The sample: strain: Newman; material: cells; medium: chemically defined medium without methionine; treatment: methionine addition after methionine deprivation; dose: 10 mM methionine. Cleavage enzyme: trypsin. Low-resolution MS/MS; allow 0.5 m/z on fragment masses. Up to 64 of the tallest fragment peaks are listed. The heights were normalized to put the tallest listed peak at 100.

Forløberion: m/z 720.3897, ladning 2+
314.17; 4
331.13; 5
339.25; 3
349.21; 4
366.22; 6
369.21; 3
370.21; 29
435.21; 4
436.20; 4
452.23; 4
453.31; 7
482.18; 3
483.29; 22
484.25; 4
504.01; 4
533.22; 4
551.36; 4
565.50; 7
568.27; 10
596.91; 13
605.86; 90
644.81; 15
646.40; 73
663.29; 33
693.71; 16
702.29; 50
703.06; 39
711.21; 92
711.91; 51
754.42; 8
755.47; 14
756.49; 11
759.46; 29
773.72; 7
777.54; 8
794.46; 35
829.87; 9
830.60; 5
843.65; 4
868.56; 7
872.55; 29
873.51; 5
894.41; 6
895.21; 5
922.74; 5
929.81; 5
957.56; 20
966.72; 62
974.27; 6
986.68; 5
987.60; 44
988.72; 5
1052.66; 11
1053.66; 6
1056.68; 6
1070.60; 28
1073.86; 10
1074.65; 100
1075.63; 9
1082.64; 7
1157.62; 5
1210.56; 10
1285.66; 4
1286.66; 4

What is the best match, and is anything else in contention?
NDK(+8.01)SDLIYISQK(+8.01)
Assignment confidence: 99%
Competing matches: none found

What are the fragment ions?
349.21 b3-NH3, 366.22 b3, 370.21 y3, 435.21 b4-H2O, 453.31 b4, 483.29 y4, 484.25 y4 isotope, 551.36 b5-NH3, 568.27 b5, 596.91 y10-H2O 2+, 605.86 y10 2+, 646.40 y5, 663.29 y11 2+ or b6-H2O, 711.21 precursor-H2O 2+, 759.46 y6, 794.46 b7, 872.55 y7, 873.51 y7 isotope, 957.56 b8, 987.60 y8, 988.72 y8 isotope, 1052.66 b9-H2O, 1056.68 y9-H2O, 1070.60 b9, 1074.65 y9, 1075.63 y9 isotope, 1157.62 b10, 1285.66 b11, 1286.66 b11 isotope

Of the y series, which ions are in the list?
y3, y4, y5, y6, y7, y8, y9 and y10.

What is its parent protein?
Protein translocase subunit SecA 1 (secA1, A6QF62), residues 407 to 418.

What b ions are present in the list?
b3, b4, b5, b7, b8, b9, b10 and b11.

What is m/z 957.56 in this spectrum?
The identity of the m/z 957.56 peak is b8: the first 8 residues (NDKSDLIY), charge 1+.